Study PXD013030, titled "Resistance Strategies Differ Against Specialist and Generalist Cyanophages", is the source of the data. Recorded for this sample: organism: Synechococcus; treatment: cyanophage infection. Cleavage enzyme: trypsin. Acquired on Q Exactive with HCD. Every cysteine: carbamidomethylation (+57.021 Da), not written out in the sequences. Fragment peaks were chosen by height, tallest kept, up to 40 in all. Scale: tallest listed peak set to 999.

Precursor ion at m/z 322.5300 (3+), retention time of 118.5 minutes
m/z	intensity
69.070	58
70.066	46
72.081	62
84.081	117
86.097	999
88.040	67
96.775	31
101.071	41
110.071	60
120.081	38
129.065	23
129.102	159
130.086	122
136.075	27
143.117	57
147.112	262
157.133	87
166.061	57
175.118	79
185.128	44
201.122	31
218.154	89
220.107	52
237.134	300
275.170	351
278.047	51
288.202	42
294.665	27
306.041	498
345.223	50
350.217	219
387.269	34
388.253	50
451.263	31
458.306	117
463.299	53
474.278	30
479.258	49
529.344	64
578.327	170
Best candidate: IVEHVIQK
Estimated probability: 95%
Modifications: none; Molecular formula: C44H76N12O12; Theoretical neutral mass: 964.5706 Da; Precursor mass error: -2.5 ppm; Bonds covered: 4 of 7; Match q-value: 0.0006
What each peak is: imm(L/I) at 86.10, y2 at 275.17, int. HV at 237.13, y1 at 147.11, int. HVI at 350.22, b5 at 578.33, y1-H2O at 129.10, y1-NH3 at 130.09, imm(K-NH3) at 84.08, imm(V) at 72.08, imm(H) at 110.07, y3 at 388.25, b4 at 479.26, imm(Q) at 101.07, a4 at 451.26